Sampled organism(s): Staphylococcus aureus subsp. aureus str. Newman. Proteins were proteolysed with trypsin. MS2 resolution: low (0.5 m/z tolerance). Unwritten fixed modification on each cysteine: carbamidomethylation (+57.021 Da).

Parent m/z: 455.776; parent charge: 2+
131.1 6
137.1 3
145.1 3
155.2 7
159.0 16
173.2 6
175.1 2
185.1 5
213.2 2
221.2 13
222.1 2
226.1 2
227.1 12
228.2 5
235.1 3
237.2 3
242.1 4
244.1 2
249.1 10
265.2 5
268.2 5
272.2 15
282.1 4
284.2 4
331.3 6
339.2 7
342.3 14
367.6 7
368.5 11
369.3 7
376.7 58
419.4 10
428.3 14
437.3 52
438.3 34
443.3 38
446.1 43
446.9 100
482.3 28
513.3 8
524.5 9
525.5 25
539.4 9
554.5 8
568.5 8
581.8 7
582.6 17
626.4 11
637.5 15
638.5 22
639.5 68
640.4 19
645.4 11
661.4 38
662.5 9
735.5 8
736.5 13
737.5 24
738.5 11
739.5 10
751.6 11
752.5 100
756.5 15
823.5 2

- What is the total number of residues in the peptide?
  Residues: 9.

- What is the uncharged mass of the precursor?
  Result 909.537 Da; calc: (m/z − 1.00728) × 2.

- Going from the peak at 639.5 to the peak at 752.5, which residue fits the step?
  A difference of 113.0 is observed; it matches leucine or isoleucine (L/I), residue mass 113.1.

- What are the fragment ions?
  752.5 -> y7 | 446.9 -> p-H2O²⁺ | 639.5 -> y6 | 376.7 -> y7²⁺ | 438.3 -> y4 | 525.5 -> y5 | 640.4 -> y6 M+1 | 159.0 -> b2 | 272.2 -> b3 | 756.5 -> b8 | 626.4 -> b7-NH3 | 735.5 -> y7-NH3 | 339.2 -> y3 | 155.2 -> y1 | 131.1 -> a2 | 268.2 -> y2 | 137.1 -> y1-H2O | 244.1 -> a3

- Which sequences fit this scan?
  1. SALNSVAIK[Label:13C(6)15N(2)] 99%